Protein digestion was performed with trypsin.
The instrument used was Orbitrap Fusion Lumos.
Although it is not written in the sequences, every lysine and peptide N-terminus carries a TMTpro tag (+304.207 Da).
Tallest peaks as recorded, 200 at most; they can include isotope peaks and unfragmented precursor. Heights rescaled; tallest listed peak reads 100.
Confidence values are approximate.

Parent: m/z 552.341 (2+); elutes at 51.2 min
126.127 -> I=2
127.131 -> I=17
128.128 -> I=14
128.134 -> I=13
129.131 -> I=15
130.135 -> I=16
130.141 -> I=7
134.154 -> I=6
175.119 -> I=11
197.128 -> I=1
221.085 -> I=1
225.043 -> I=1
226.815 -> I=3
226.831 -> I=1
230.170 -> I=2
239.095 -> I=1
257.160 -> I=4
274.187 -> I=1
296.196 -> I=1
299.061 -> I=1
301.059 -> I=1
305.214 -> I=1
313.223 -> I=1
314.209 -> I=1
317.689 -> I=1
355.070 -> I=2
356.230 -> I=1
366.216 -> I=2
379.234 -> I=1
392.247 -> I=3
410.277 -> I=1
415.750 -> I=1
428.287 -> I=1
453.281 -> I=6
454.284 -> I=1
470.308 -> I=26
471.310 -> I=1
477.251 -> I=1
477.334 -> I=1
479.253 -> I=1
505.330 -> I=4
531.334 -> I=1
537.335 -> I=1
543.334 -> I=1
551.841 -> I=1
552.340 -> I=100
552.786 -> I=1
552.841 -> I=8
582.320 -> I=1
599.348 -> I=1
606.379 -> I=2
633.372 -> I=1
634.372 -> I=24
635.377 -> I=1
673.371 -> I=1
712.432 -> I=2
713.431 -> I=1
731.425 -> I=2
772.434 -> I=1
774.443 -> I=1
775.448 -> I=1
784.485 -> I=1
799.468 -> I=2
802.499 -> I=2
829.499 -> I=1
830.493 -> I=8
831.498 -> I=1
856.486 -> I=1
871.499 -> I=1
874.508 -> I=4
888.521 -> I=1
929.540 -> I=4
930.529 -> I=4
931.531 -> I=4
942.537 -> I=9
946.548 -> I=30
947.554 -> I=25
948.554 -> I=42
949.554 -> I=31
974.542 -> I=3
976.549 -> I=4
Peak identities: 175.119 (y1 +R), 274.187 (y2 +V), 470.308 (y4 +PV), 599.348 (y5 +E), 712.432 (y6 +L), 392.247 (b1 +S), 505.330 (b2 +L), 634.372 (b3 +E), 731.425 (b4 +P), 830.493 (b5 +V), 257.160 (y2-NH3), 356.230 (y3-NH3), 453.281 (y4-NH3), 582.320 (y5-NH3), 477.334 (a2), 606.379 (a3), 802.499 (a5), 543.334 (p-H2O^2), 552.340 (p^2), 197.128 (int PV), 296.196 (int PVV), 305.214 (cleaved tag), 126.127 (reporter ion), 127.131 (reporter ion), 128.128 (reporter ion), 128.134 (reporter ion), 129.131 (reporter ion), 130.135 (reporter ion), 130.141 (reporter ion), 134.154 (reporter ion), 454.284 (y4-NH3+i), 471.310 (y4+i), 552.841 (p^2+i), 635.377 (b3+i), 713.431 (y6+i), 831.498 (b5+i)
Assignment: SLEPVVR (very high)
Explained intensity: 62%
Bond coverage: 6 of 6
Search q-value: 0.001
Precursor neutral mass: 1102.667 Da
Residues whose order the peaks leave open: none